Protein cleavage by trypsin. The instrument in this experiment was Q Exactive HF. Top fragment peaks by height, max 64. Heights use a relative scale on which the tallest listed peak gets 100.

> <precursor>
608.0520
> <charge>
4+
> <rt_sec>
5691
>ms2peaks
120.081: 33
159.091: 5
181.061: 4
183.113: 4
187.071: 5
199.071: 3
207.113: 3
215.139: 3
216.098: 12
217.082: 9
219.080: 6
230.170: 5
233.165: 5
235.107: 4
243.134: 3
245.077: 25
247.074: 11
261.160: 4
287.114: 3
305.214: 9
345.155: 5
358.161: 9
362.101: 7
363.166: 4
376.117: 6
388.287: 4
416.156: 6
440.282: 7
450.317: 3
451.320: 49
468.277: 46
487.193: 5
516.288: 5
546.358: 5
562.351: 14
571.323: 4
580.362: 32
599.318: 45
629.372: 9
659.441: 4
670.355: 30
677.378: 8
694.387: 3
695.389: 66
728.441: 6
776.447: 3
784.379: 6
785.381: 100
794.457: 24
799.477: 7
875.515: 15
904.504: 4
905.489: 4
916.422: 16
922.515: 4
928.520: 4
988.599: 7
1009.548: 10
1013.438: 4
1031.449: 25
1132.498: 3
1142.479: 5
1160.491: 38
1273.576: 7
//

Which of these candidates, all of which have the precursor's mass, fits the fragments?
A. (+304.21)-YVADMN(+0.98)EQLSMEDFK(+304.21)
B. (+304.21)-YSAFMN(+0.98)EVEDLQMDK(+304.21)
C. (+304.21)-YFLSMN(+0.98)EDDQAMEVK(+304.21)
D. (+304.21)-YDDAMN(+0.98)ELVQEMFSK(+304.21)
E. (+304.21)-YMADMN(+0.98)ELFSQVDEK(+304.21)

E, (+304.21)-YMADMN(+0.98)ELFSQVDEK(+304.21). Matching the b and y ions to the spectrum gives 2 for A, 2 for B, 4 for C, 2 for D and 14 for E.

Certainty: near certain
What each peak is: 451.32 -> y1+, 580.36 -> y2+, 695.39 -> y3+, 794.46 -> y4+, 922.52 -> y5+, 1009.55 -> y6+, 468.28 -> b1+, 599.32 -> b2+, 670.36 -> b3+, 785.38 -> b4+, 916.42 -> b5+, 1031.45 -> b6+, 1160.49 -> b7+, 1273.58 -> b8+, 562.35 -> y2-H2O+, 677.38 -> y3-H2O+, 776.45 -> y4-H2O+, 904.50 -> y5-H2O+, 905.49 -> y5-NH3+, 1013.44 -> b6-H2O+, 1142.48 -> b7-H2O+, 440.28 -> a1+, 571.32 -> a2+, 1132.50 -> a7+, 187.07 -> int(AD), 207.11 -> int(FS-CO), 215.14 -> int(EL-CO), 216.10 -> int(SQ), 217.08 -> int(N(+0.98)E-CO), 219.08 -> int(DM-CO), 233.17 -> int(LF-CO), 235.11 -> int(FS), 243.13 -> int(EL), 245.08 -> int(N(+0.98)E), 247.07 -> int(DM), 261.16 -> int(LF), 345.16 -> int(FSQ-H2O), 358.16 -> int(N(+0.98)EL), 362.10 -> int(DMN(+0.98)), 363.17 -> int(FSQ), 376.12 -> int(MN(+0.98)E), 120.08 -> imm F, 305.21 -> whole tag